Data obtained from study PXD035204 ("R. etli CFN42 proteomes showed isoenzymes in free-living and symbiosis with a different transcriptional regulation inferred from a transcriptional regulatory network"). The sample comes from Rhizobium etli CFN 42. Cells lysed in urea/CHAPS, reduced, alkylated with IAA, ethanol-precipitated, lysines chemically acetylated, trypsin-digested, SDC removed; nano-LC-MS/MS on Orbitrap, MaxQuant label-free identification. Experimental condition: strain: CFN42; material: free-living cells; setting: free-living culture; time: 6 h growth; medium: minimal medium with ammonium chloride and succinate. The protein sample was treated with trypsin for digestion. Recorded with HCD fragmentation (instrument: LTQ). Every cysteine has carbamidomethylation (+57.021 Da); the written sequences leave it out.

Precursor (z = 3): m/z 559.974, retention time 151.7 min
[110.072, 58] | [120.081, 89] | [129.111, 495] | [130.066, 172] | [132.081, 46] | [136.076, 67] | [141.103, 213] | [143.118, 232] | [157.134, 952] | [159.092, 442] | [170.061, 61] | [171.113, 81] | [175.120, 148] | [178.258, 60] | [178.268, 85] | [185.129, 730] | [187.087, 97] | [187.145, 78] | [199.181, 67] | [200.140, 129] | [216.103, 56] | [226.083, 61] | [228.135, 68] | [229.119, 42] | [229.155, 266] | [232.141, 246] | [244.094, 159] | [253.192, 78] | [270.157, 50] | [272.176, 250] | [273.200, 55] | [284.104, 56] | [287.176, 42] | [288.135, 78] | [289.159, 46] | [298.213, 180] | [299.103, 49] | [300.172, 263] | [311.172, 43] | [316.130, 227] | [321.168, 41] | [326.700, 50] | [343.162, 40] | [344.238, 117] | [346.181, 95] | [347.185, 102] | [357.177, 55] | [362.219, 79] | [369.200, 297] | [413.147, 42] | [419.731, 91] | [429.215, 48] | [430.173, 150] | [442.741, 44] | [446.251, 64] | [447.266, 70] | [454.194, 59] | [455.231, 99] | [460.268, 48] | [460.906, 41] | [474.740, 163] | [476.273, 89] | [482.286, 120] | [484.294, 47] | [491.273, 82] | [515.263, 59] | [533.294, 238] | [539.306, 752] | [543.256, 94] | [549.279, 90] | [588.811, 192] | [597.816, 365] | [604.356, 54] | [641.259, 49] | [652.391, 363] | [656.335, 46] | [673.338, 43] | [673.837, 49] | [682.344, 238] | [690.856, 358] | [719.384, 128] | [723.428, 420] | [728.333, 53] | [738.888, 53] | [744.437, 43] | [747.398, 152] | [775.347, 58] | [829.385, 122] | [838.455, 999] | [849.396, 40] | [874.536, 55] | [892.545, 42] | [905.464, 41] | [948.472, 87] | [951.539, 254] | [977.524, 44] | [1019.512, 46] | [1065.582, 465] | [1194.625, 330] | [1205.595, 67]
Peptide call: ALLWENIDALGLHGR
Probability correct: 99%
Modifications: none
Matched intensity: 71%
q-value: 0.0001
Taxon: Rhizobium etli
Observed mass: 1676.900 Da
Order not fixed by the main ion series: A1-L2
Peak identities:
m/z 175.120: y(1)
m/z 232.141: y(2)
m/z 369.200: y(3)
m/z 482.286: y(4)
m/z 539.306: y(5)
m/z 270.157: y(5)²⁺
m/z 652.391: y(6)
m/z 326.700: y(6)²⁺
m/z 723.428: y(7)
m/z 362.219: y(7)²⁺
m/z 838.455: y(8)
m/z 419.731: y(8)²⁺
m/z 951.539: y(9)
m/z 476.273: y(9)²⁺
m/z 1065.582: y(10)
m/z 533.294: y(10)²⁺
m/z 1194.625: y(11)
m/z 597.816: y(11)²⁺
m/z 690.856: y(12)²⁺
m/z 460.906: y(12)³⁺
m/z 747.398: y(13)²⁺
m/z 185.129: b(2)
m/z 298.213: b(3)
m/z 484.294: b(4)
m/z 588.811: y(11)-H2O²⁺
m/z 682.344: y(12)-NH3²⁺
m/z 738.888: y(13)-NH3²⁺
m/z 157.134: a(2)
m/z 143.118: int LG-CO
m/z 171.113: int LG
m/z 200.140: int NI-CO
m/z 226.083: int EN-H2O
m/z 228.135: int NI
m/z 229.119: int ID
m/z 244.094: int EN
m/z 272.176: int LW-CO
m/z 288.135: int WE-CO
m/z 300.172: int LW
m/z 316.130: int WE
m/z 343.162: int NID
m/z 357.177: int ENI
m/z 429.215: int LWE
m/z 430.173: int WEN
m/z 543.256: int LWEN
m/z 110.072: imm. H
m/z 159.092: imm. W